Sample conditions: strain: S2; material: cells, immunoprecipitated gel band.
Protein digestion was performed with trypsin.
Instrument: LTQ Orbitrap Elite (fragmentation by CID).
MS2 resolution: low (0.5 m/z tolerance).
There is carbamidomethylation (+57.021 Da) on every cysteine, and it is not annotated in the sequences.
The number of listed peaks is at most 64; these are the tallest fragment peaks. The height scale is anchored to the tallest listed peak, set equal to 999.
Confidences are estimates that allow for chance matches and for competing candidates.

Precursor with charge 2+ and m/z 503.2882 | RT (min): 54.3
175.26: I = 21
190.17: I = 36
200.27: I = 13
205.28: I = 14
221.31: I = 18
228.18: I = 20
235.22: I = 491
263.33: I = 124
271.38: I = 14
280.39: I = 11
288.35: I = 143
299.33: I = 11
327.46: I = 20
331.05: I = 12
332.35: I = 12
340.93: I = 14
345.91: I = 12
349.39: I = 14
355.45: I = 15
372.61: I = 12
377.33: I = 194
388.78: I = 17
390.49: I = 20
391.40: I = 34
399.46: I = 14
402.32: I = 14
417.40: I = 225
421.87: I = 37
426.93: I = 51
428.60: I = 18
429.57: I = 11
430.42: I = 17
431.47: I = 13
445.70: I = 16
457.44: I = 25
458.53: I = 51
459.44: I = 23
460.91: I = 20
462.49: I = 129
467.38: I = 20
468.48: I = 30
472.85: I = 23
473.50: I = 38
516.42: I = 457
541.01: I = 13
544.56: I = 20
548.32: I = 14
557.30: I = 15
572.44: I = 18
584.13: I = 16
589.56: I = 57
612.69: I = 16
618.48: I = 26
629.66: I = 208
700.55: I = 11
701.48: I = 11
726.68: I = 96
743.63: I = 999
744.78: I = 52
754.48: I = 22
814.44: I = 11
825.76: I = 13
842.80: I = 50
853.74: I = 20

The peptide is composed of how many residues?
It contains 8 residues.

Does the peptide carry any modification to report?
No, there is none to report.

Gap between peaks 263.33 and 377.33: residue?
Peak-to-peak difference 114.00; matches asparagine (N), residue mass 114.04.

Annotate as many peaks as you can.
175.26 y1 +R | 288.35 y2 +L | 417.40 y3 +E | 516.42 y4 +V | 629.66 y5 +L | 743.63 y6 +N | 842.80 y7 +V | 421.87 y7^2 | 263.33 b2 +YV | 377.33 b3 +N | 589.56 b5 +LV | 726.68 y6-NH3 | 473.50 b4-NH3 | 235.22 a2 | 462.49 a4 | 744.78 y6 M+1

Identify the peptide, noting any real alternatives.
YVNLVELR (confidence 99%)

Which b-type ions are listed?
b2, b3 and b5.

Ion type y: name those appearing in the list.
y1, y2, y3, y4, y5, y6 and y7.